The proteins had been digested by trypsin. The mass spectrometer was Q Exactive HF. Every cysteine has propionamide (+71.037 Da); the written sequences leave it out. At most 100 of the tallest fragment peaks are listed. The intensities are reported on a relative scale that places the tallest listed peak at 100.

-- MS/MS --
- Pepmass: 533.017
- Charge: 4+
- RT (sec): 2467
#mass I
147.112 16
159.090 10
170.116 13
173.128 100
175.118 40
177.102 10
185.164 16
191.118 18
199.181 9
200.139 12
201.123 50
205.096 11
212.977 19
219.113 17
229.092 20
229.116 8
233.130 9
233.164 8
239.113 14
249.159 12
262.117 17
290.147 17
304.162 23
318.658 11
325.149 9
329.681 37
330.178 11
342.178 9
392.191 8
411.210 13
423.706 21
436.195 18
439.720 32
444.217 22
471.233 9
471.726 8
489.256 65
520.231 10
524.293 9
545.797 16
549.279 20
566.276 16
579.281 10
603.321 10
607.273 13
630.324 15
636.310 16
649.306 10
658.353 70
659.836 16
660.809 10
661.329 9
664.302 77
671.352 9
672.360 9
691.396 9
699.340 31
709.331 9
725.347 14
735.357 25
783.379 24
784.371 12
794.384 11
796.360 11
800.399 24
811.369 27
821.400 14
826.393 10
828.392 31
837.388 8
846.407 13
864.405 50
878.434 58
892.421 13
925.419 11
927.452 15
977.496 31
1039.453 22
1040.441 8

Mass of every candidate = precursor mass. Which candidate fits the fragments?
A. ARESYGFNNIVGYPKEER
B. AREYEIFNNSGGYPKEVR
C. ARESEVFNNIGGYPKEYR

It's A: ARESYGFNNIVGYPKEER.

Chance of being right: 0.99
Explained peaks:
175.118: y(1)
304.162: y(2)
329.681: y(5) 2+
342.178: internal NNI
411.210: y(6) 2+
439.720: y(7) 2+
444.217: b(4)
489.256: y(8) 2+
520.231: b(9) 2+
545.797: y(9) 2+
566.276: b(15) 3+
607.273: b(5)
636.310: a(6)
658.353: y(5)
659.836: y(11) 2+
664.302: b(6)
783.379: a(7)
811.369: b(7)
821.400: y(6)
878.434: y(7)
925.419: b(8)
977.496: y(8)
1039.453: b(9)
Probably co-isolated: TVEWLNM[Oxidation]R/2 at m/z 532.76, with b(2) 201.123, y(3) 436.195, y(4) 549.279, y(5) 735.357, y(6) 864.405